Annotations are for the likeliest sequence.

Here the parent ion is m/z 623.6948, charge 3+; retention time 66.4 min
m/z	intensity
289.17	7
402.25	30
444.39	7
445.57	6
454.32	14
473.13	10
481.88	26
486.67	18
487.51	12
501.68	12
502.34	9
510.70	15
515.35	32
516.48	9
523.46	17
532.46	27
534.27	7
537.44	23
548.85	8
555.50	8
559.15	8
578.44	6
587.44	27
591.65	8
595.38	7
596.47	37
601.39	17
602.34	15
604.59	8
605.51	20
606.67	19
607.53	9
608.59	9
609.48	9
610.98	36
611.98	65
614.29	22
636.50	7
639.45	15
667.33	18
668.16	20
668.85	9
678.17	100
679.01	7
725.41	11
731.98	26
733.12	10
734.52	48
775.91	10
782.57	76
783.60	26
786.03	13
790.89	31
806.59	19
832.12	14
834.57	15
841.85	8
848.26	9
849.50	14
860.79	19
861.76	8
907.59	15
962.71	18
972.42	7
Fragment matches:
y2 +NR: 289.17
y3 +I: 402.25
y4 +L: 515.35
y6 +QY: 806.59
y7 +T: 907.59
y8++ +L: 510.70
b7: 639.45
b9 +PL: 849.50
b10 +L: 962.71
b10++: 481.88
b11++ +T: 532.46
b12++ +Q: 596.47
b14++ +YL: 734.52
b15++ +I: 790.89
b16++ +N: 848.26
b13++ or y5: 678.17
y4 isotope: 516.48
Best hit: GATGRPVPLLTQYLINR
Estimated confidence: 99%
Lower-ranked matches: none found
Modified residues: none; Monoisotopic mass: 1868.0632 Da; Error: -0.3 ppm; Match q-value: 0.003; Neutral mass: 1868.063 Da

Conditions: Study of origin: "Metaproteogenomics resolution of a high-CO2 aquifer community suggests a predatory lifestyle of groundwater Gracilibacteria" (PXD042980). Protein cleavage by trypsin. Spectra from LTQ Orbitrap Elite, fragmentation method CID. Fragment tolerance: 0.5 m/z.